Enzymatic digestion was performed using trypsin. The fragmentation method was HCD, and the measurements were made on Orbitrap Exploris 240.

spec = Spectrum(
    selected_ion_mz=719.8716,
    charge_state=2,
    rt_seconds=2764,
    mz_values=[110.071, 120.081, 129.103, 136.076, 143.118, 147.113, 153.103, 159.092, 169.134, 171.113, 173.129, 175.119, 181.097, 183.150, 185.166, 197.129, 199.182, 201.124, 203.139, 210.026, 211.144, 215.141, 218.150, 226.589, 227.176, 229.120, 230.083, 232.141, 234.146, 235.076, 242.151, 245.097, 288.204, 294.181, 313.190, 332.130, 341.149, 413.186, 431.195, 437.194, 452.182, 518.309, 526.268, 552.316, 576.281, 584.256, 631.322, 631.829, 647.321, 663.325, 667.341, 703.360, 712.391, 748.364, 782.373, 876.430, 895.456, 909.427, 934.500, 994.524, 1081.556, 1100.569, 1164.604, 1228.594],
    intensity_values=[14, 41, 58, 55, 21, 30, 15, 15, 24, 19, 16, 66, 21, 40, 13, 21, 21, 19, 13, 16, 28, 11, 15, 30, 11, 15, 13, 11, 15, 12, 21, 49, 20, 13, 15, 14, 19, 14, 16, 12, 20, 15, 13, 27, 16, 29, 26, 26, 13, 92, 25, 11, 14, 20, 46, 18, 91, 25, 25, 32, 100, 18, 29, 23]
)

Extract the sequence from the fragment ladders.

The neutral mass is 1437.729 Da for the 2+ precursor at m/z 719.8716.

Here is the y series, read from the C-terminus and starting from water plus a proton (19.018):
y1 175.119: +156.101 = R
y2 288.204: +113.085 = L/I
y4 552.316: +264.112 = maybe T + Y; order not shown
y5 667.341: +115.025 = D
y6 782.373: +115.032 = D
y7 895.456: +113.083 = L/I
y8 994.524: +99.068 = V
y9 1081.556: +87.032 = S
y10 1228.594: +147.038 = M(+15.99)
Remaining mass between the last y ion and MH+: 210.14 = maybe L/I + P; order not shown

Combined: (210.14 Da)M[Oxidation]SVLDD(264.112 Da)LR. These steps give only the mass of each gap. L = Leu or Ile.

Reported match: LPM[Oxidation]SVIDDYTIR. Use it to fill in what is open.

- LP: calculated 210.137, observed 210.14
- YT: calculated 264.111, observed 264.112
Calculated mass 1437.717 Da; observed 1437.729 Da.

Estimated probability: 0.99
Identified fragments: 1081.56 = y9, 663.33 = y11^2+, 895.46 = y7, 175.12 = y1, 136.08 = imm Y, 782.37 = y6, 183.15 = a2, 994.52 = y8, 211.14 = b2, 552.32 = y4, 667.34 = y5, 1228.59 = y10, 288.20 = y2, 431.20 = PM[Oxidation]SV internal, 332.13 = PM[Oxidation]S internal, 526.27 = b5-H2O, 294.18 = b3-CH4SO